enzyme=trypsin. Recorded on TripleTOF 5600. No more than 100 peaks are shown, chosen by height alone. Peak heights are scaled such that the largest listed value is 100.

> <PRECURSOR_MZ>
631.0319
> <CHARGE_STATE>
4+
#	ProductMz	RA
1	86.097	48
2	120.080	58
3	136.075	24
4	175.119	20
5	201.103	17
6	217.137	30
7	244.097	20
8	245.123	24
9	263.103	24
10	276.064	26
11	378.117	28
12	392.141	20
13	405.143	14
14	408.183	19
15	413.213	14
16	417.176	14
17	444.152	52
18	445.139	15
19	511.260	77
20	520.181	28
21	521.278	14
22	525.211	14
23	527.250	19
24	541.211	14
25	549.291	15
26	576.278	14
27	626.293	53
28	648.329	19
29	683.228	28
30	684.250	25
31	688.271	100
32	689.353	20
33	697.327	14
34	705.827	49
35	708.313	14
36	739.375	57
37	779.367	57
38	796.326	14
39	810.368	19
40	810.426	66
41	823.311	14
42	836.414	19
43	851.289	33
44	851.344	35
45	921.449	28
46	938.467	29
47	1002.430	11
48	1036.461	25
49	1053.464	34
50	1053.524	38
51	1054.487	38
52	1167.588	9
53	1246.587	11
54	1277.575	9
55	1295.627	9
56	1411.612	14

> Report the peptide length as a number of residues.
Number of residues: 21.

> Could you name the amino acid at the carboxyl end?
Residue: arginine (R).

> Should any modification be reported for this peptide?
Yes; carbamidomethylation on C1.

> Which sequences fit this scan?
  C[Carbamidomethyl]DPAPFYLFDEIDQALDAQHR (0.99)

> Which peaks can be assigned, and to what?
175.12 is y1 | 626.29 is y5 | 739.38 is y6 | 810.43 is y7 | 938.47 is y8 | 1053.52 is y9 | 527.25 is y9++ | 1295.63 is y11 | 648.33 is y11++ | 705.83 is y12++ | 779.37 is y13++ | 276.06 is b2 | 444.15 is b4 | 541.21 is b5 | 688.27 is b6 | 851.34 is b7 | 921.45 is y8-NH3 | 1036.46 is y9-NH3 | 697.33 is y12-NH3++ | 263.10 is FD internal | 392.14 is FDE internal | 521.28 is PFYL internal | 576.28 is PAPFY internal | 86.10 is L/I immonium | 120.08 is F immonium | 136.08 is Y immonium

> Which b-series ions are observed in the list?
b2, b4, b5, b6 and b7.

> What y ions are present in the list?
y1, y5, y6, y7, y8, y9, y11, y12 and y13.

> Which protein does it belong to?
Structural maintenance of chromosomes protein 3 (SMC3, Q9UQE7), residues 1134 to 1154.

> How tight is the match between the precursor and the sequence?
The expected m/z is 631.0418, making the error -15.6 ppm.